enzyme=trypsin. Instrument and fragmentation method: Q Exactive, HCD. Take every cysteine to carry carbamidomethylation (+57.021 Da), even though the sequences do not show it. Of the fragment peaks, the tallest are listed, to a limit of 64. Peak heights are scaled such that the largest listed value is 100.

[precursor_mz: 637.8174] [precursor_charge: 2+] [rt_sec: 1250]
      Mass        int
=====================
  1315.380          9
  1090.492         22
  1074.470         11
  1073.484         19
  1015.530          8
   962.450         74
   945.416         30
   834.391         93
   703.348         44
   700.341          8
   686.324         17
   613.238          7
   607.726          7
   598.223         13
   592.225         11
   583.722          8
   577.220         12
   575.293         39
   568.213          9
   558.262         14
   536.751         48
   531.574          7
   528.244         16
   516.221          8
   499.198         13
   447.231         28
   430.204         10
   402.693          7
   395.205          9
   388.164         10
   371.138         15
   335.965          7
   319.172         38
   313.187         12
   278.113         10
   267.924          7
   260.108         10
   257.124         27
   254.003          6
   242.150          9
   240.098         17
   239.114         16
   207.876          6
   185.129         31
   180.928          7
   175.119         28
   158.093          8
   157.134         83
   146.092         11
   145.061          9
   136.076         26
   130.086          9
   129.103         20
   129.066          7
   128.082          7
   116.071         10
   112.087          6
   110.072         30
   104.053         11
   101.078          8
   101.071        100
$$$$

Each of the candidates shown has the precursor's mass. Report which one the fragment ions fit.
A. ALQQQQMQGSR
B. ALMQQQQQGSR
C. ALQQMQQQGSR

The peptide is ALQQMQQQGSR (C). The number of matched b and y ions is 8 for A, 8 for B and 11 for C.

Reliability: confident
Explained peaks: 175.119 [y1], 319.172 [y3], 447.231 [y4], 575.293 [y5], 703.348 [y6], 834.391 [y7], 962.450 [y8], 1090.492 [y9], 185.129 [b2], 313.187 [b3], 700.341 [b6], 158.093 [y1-NH3], 430.204 [y4-NH3], 558.262 [y5-NH3], 686.324 [y6-NH3], 945.416 [y8-NH3], 1073.484 [y9-NH3], 536.751 [y9-H2O 2+], 157.134 [a2], 145.061 [internal GS], 242.150 [internal LQ], 257.124 [internal QQ], 260.108 [internal QM], 388.164 [internal QQM], 516.221 [internal QQMQ], 101.071 [Q immonium], 104.053 [M immonium], 112.087 [R-NH3 immonium]